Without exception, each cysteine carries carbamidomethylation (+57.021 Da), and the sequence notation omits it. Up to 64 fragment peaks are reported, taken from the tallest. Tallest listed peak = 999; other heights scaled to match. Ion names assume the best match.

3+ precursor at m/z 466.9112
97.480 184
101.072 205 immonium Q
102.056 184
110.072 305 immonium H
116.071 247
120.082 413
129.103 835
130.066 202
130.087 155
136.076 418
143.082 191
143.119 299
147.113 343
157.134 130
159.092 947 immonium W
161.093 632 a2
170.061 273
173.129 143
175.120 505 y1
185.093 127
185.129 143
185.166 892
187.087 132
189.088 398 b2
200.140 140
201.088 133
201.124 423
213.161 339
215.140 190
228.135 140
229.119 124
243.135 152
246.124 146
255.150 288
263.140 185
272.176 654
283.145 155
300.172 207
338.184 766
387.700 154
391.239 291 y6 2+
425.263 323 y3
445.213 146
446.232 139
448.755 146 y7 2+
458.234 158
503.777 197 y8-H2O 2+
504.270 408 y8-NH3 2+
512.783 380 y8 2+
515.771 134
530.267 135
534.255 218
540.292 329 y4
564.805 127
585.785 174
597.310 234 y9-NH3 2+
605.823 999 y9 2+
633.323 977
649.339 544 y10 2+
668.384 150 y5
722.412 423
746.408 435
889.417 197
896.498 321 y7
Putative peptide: TSWQDLKDHLR
ID confidence: 0.99
Precursor mass error: +4.7 ppm; Matched intensity: 36%; Backbone bonds with an ion: 9 of 10; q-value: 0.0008; Residues whose order the peaks leave open: H9-L10

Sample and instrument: The sample was digested using trypsin. Instrument used: Q Exactive. Fragmentation used: HCD.